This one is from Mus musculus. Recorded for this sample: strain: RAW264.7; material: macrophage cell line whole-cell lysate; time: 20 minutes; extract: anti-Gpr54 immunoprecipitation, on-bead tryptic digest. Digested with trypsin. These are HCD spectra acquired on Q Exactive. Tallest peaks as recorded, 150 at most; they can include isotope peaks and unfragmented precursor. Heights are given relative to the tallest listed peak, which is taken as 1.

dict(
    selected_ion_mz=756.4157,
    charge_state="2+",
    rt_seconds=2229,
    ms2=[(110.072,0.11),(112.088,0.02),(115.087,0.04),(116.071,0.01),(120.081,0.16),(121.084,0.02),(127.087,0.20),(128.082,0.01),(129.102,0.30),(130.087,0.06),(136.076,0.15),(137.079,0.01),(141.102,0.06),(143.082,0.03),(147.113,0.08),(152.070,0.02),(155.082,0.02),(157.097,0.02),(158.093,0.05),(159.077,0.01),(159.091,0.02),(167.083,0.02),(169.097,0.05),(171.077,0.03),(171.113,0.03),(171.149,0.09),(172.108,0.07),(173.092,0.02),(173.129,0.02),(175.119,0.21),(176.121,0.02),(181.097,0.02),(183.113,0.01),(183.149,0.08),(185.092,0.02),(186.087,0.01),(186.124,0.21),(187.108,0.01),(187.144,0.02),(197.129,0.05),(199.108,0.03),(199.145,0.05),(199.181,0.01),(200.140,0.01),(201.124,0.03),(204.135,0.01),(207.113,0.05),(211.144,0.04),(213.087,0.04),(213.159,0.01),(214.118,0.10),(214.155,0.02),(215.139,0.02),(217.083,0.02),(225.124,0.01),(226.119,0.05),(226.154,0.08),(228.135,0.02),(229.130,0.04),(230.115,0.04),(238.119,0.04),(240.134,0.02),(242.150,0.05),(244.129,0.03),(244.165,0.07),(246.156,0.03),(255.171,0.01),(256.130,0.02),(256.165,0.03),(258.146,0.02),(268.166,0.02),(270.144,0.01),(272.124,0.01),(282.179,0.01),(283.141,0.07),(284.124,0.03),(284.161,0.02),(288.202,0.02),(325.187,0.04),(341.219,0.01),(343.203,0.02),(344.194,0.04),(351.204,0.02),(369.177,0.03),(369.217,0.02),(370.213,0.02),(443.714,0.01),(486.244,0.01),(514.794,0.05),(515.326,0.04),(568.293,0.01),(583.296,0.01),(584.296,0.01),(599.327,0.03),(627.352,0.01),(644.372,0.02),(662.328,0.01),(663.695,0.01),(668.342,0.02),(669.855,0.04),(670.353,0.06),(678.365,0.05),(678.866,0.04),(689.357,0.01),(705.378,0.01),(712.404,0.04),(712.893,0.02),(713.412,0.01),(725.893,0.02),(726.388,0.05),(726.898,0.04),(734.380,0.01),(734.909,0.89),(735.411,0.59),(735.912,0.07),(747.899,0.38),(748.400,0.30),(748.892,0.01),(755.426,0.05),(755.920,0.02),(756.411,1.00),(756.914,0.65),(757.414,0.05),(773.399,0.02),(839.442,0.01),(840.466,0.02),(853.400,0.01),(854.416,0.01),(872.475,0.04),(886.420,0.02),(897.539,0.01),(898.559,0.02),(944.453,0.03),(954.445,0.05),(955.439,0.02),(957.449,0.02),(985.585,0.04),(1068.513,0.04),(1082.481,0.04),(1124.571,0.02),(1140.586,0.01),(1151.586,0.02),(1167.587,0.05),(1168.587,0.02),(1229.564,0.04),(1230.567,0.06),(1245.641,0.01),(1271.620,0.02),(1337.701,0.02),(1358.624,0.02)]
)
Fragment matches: imm. R-NH3 at 112.09 | a1+ at 129.10 | b1+ at 157.10 | y1-NH3+ at 158.09 | y1+ at 175.12 | y1+ iso1 at 176.12 | a2+ at 226.15 | y2-NH3+ at 229.13 | y2+ at 246.16 | AVVA internal at 341.22 | b6++ at 370.21 | y9++ at 514.79 | y5+ at 515.33 | y6-NH3+ at 627.35 | y6+ at 644.37 | y12-NH3++ at 669.86 | y12-NH3++ iso1 at 670.35 | y12++ at 678.37 | y12++ iso1 at 678.87 | precursor-NH3++ at 747.90 | precursor-NH3++ iso1 at 748.40 | precursor++ at 756.41 | precursor++ iso1 at 756.91 | precursor++ iso2 at 757.41 | y7+ at 773.40 | y8+ at 872.48 | b9+ at 1068.51 | y10-NH3+ at 1140.59 | b10+ at 1167.59 | b10+ iso1 at 1168.59 | b12+ at 1337.70
Interpretation: [+43.0058]-LPTERVEEAVVAR
Reliability: probable
Could also be: nothing close
Mass error: +4.3 ppm
Intensity explained: 40%
Bond coverage: 10 of 12
Protein match: Ribosome biogenesis regulatory protein homolog (Rrs1, Q9CYH6)
Position in protein: 79-91
Measured neutral mass: 1510.817 Da